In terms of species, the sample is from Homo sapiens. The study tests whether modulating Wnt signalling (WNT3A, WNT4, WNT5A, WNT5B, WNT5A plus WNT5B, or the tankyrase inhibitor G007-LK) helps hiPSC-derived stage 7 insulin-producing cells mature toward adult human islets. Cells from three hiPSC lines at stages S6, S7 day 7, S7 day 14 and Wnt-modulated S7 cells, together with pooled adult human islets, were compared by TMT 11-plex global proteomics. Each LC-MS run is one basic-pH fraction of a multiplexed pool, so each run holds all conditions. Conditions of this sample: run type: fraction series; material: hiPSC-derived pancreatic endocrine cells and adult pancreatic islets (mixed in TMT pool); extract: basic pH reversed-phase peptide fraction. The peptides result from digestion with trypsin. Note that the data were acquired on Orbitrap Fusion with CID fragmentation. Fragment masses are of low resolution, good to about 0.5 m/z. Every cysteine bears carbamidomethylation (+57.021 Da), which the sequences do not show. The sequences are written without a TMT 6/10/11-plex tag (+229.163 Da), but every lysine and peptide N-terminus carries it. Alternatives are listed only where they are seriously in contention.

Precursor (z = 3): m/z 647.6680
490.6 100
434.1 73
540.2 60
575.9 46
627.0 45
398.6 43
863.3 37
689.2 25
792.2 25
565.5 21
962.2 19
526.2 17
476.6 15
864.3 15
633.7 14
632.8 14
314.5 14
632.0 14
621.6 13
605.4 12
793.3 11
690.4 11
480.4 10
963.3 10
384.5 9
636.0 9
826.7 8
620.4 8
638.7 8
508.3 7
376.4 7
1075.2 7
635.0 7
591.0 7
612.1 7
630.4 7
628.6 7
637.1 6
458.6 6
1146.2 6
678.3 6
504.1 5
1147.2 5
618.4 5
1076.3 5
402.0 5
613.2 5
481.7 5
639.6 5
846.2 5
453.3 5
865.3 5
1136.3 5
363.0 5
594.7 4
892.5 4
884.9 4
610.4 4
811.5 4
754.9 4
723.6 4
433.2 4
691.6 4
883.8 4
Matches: {"IHM(ox)PAALVANLCDDR": "99%"}
Modified residues: oxidation on M3
Theoretical neutral mass: 1939.9811 Da
Precursor error: +0.6 ppm
Explained intensity: 57%
Backbone bonds with an ion: 9 of 14
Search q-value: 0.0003
Protein match: Choline dehydrogenase, mitochondrial (CHDH, Q8NE62)
Organism: Homo sapiens
Residues whose order the peaks leave open: I1-H2, P4-A5, C12-R15
Assignments: 314.5 b3++, 398.6 b5++, 434.1 b6++, 480.4 b2+, 490.6 b7++, 540.2 b8++, 627.0 b3+, 632.8 b10++, 678.3 y5+, 689.2 b11++, 792.2 y6+, 793.3 y6+ isotope, 863.3 y7+, 864.3 y7+ isotope, 962.2 y8+, 963.3 y8+ isotope